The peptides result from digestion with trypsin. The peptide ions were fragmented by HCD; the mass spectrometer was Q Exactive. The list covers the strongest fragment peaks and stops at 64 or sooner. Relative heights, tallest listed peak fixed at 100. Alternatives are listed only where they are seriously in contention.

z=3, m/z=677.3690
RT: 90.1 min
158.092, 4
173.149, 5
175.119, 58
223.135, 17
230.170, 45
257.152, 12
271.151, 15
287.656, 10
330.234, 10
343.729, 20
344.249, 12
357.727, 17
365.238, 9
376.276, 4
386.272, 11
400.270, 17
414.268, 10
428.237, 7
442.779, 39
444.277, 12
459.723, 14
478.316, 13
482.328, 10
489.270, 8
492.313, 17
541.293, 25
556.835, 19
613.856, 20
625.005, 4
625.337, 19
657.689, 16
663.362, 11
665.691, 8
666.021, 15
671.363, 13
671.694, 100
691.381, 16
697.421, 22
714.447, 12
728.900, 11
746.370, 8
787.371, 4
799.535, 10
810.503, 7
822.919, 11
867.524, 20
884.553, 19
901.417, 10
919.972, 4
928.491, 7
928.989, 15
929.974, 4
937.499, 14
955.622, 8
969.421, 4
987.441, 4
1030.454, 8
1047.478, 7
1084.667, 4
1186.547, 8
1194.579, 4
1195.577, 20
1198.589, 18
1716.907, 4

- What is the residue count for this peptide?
  Its length is 15 residues.

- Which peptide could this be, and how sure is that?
    (tmt)-RLSQIGVENTEENRR (very high)

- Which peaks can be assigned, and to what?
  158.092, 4 [y1-NH3]
173.149, 5 [none]
175.119, 58 [y1]
223.135, 17 [y3++]
230.170, 45 [cleaved tag]
257.152, 12 [none]
271.151, 15 [NR internal]
287.656, 10 [y4++]
330.234, 10 [none]
343.729, 20 [none]
344.249, 12 [none]
357.727, 17 [b4++]
365.238, 9 [none]
376.276, 4 [none]
386.272, 11 [b1]
400.270, 17 [none]
414.268, 10 [b5++]
428.237, 7 [y3-NH3]
442.779, 39 [b6++]
444.277, 12 [none]
459.723, 14 [y7++]
478.316, 13 [none]
482.328, 10 [b2-NH3]
489.270, 8 [none]
492.313, 17 [b7++]
541.293, 25 [none]
556.835, 19 [b8++]
613.856, 20 [b9++]
625.005, 4 [none]
625.337, 19 [none]
657.689, 16 [none]
663.362, 11 [none]
665.691, 8 [none]
666.021, 15 [none]
671.363, 13 [p-H2O+++]
671.694, 100 [p-NH3+++]
691.381, 16 [none]
697.421, 22 [b4-NH3]
714.447, 12 [b4]
728.900, 11 [b11++]
746.370, 8 [none]
787.371, 4 [y6-NH3]
799.535, 10 [none]
810.503, 7 [b5-NH3]
822.919, 11 [y14++]
867.524, 20 [b6-NH3]
884.553, 19 [b6]
901.417, 10 [y7-NH3]
919.972, 4 [b14-NH3++]
928.491, 7 [b14++]
928.989, 15 [b14++ 13C]
929.974, 4 [none]
937.499, 14 [none]
955.622, 8 [none]
969.421, 4 [none]
987.441, 4 [none]
1030.454, 8 [y8-NH3]
1047.478, 7 [y8]
1084.667, 4 [none]
1186.547, 8 [y10-NH3]
1194.579, 4 [none]
1195.577, 20 [none]
1198.589, 18 [none]
1716.907, 4 [none]

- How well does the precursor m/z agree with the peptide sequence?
  Expected m/z 677.3695; deviation -0.8 ppm.

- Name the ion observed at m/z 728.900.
  m/z 728.900: b11++, the first 11 residues (RLSQIGVENTE), charge 2+.

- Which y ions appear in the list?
  y1, y3, y4, y7, y8 and y14.